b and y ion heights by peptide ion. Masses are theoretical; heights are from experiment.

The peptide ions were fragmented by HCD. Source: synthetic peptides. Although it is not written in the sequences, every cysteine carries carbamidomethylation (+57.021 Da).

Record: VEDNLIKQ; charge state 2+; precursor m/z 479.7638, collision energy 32
147.076	33	y1
229.118	45	b2
275.171	100	y2
344.145	9	b3
388.255	24	y3
458.188	8	b4
501.340	8	y4
571.272	14	b5
615.382	14	y5
684.356	2	b6
730.409	47	y6
859.452	33	y7

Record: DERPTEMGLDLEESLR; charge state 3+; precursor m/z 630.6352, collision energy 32
175.119	21	y1
245.077	3	b2
288.203	7	y2
364.664	2	b6++
373.706	4	y6++
375.235	28	y3
401.178	16	b3
430.184	3	b7++
458.695	14	b8++
504.278	65	y4
515.237	5	b9++
572.751	3	b10++
599.278	7	b5
629.293	2	b11++
633.320	100	y5
728.321	52	b6
746.404	50	y6
823.414	2	y14++
859.361	21	b7
861.431	84	y7
916.383	78	b8
974.515	7	y8
1029.467	15	b9
1031.537	16	y9
1144.494	42	b10
1162.577	2	y10
1257.578	3	b11

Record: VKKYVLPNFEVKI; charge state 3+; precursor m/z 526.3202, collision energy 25
132.102	10	y1
228.171	9	b2
260.197	9	y2
309.702	1	b5++
318.192	4	y5++
356.266	2	b3
359.265	11	y3
366.244	44	b6++
414.771	8	b7++
423.740	100	y7++
471.792	11	b8++
480.282	10	y8++
488.308	8	y4
519.329	3	b4
545.326	6	b9++
609.848	13	b10++
618.397	8	b5
635.376	15	y5
659.382	11	b11++
675.395	17	y11++
723.429	8	b12++
731.481	33	b6
739.443	7	y12++
749.419	10	y6
846.472	37	y7
942.577	2	b8
959.556	1	y8
1317.757	1	b11

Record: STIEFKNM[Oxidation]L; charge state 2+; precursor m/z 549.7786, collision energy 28
132.102	4	y1
189.087	57	b2
279.137	3	y2
302.171	8	b3
393.180	12	y3
410.714	3	b7++
431.214	12	b4
455.739	21	y7++
484.231	4	b8++
521.275	28	y4
668.344	88	y5
797.386	100	y6
820.420	6	b7
910.470	53	y7
967.455	7	b8